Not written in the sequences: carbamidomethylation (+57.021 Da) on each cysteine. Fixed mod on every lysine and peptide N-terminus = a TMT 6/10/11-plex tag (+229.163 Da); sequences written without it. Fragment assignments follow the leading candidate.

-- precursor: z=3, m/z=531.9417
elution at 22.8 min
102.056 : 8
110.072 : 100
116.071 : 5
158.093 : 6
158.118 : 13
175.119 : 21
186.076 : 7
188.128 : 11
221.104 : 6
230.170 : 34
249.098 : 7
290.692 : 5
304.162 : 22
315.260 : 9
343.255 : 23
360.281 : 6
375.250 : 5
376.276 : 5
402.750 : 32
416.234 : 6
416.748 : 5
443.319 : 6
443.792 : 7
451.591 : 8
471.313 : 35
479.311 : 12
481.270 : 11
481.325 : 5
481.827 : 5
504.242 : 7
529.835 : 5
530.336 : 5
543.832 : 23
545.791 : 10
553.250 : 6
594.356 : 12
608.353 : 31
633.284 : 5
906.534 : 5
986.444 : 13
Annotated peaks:
102.056,E immonium
110.072,H immonium
158.093,y1-NH3
175.119,y1
221.104,int(HE(-h2o)-CO)
230.170,whole tag
249.098,int(HE(-h2o))
304.162,y2
315.260,a1
343.255,b1
416.748,b5²⁺
443.319,a2
471.313,b2
481.270,b6²⁺
504.242,y4
545.791,b7²⁺
553.250,y9-H2O²⁺
633.284,y5
986.444,y8
Sequences that fit:
- IQHE(-h2o)LEEAEER: weak
- LQHE(-h2o)LEEAEER: weak
- IQHELE(-h2o)EAEER: very weak
Measured neutral mass: 1592.803 Da

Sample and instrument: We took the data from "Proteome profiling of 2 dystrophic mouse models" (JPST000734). Source organism: Mus musculus. Digestion protease: trypsin. Measured on Q Exactive (HCD).